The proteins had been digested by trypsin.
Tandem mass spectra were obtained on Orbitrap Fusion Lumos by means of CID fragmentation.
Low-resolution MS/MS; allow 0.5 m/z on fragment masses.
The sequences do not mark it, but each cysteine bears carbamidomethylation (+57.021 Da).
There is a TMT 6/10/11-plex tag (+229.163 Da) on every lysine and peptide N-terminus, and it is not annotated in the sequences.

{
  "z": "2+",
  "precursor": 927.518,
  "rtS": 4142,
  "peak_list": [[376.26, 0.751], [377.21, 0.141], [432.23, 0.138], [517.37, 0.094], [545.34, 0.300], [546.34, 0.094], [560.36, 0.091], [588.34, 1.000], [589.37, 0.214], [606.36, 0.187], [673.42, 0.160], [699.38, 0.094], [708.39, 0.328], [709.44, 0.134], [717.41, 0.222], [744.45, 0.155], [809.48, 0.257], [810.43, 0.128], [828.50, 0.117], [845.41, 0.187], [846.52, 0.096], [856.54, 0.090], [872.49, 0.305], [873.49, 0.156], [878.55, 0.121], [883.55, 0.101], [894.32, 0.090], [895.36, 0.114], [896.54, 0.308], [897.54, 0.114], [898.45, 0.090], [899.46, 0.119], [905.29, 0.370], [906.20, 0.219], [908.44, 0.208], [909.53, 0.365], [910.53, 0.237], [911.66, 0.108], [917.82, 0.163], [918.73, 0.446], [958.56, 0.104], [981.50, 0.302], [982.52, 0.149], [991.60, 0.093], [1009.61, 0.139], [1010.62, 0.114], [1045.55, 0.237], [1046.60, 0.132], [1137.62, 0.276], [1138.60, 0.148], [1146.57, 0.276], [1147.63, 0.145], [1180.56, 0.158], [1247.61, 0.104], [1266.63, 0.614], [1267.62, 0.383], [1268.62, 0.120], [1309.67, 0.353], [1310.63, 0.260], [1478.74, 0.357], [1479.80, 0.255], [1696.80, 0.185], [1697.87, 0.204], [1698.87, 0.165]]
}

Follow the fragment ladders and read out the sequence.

In neutral form, the 2+ precursor at m/z 927.518 has a mass of 1853.021 Da.

y series (read from the C-terminus; start 19.018, water plus a proton):
y1 376.26: +357.24 = K(+229.16)
y3 588.34: +212.08 = a gap that could be D + P, or L/I + V
y4 717.41: +129.07 = E
y5 845.41: +128.00 = Q
y6 958.56: +113.15 = L/I
y7 1045.55: +86.99 = S
y8 1146.57: +101.02 = T
y9 1309.67: +163.10 = Y
Beyond the last y ion, up to the whole peptide (MH+): 544.36 = a gap that could be E + W, after taking off the terminal +229.16

b series, read from the N-terminus, starting from a proton (1.007):
b2 432.23: +431.22 = a gap that could be A + M, or D + S, or T + T, after taking off the terminal +229.16
b3 545.34: +113.11 = L/I
b4 708.39: +163.05 = Y
b5 809.48: +101.09 = T
b6 896.54: +87.06 = S
b7 1009.61: +113.07 = L/I
b8 1137.62: +128.01 = Q
b9 1266.63: +129.01 = E
b11 1478.74: +212.11 = a gap that could be D + P, or L/I + V
Difference between MH+ less water and the last b ion: 357.28 = K(+229.16)

These singly charged ions give only part of the sequence: [gap 431.22]LYTSLQE[gap 212.11]K. Any L could be I.

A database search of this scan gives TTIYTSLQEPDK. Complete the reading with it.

Gap 431.22 -> (tmt)-TT (431.258)
Gap 212.11 -> PD (212.080)
Its calculated mass is 1853.019 Da, and the precursor gives 1853.021.

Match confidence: 0.99
What each peak is: y1 376.26, y1 M+1 377.21, b2 432.23, a3 517.37, b3 545.34, b3 M+1 546.34, y3 588.34, y3 M+1 589.37, y4-H2O 699.38, b4 708.39, b4 M+1 709.44, y4 717.41, b5 809.48, b5 M+1 810.43, y5-NH3 828.50, y5 845.41, y5 M+1 846.52, b6-H2O 878.55, b6 896.54, b6 M+1 897.54, p-H2O 2+ 918.73, y6 958.56, b7-H2O 991.60, b7 1009.61, b7 M+1 1010.62, y7 1045.55, y7 M+1 1046.60, b8 1137.62, b8 M+1 1138.60, y8 1146.57, y8 M+1 1147.63, b9 1266.63, b9 M+1 1267.62, y9 1309.67, y9 M+1 1310.63, b11 1478.74, b11 M+1 1479.80